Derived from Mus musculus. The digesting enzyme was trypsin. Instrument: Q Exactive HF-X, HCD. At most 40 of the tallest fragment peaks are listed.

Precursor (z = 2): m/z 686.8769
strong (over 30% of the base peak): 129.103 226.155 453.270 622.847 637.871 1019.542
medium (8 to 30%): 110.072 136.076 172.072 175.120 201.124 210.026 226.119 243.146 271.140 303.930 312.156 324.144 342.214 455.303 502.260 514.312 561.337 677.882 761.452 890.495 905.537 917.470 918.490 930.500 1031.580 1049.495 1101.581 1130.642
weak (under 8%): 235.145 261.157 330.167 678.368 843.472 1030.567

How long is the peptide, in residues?
Number of residues: 13.

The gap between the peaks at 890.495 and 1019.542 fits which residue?
A difference of 129.047 is observed; it matches glutamate (E), residue mass 129.043.

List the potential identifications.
{"GAPKEESIVSSLR": "99%"}

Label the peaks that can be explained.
{"175.120": "y1", "561.337": "y5", "761.452": "y7", "890.495": "y8", "1019.542": "y9", "622.847": "y11^2", "226.119": "b3", "678.368": "precursor-17^2", "312.156": "internal ESI-18", "330.167": "internal ESI"}

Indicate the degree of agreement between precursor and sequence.
That is an error of +2.5 ppm, since the calculated m/z is 686.8752.

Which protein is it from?
ADP-ribosylation factor GTPase-activating protein 3 (Arfgap3, Q9D8S3), residues 264 to 276.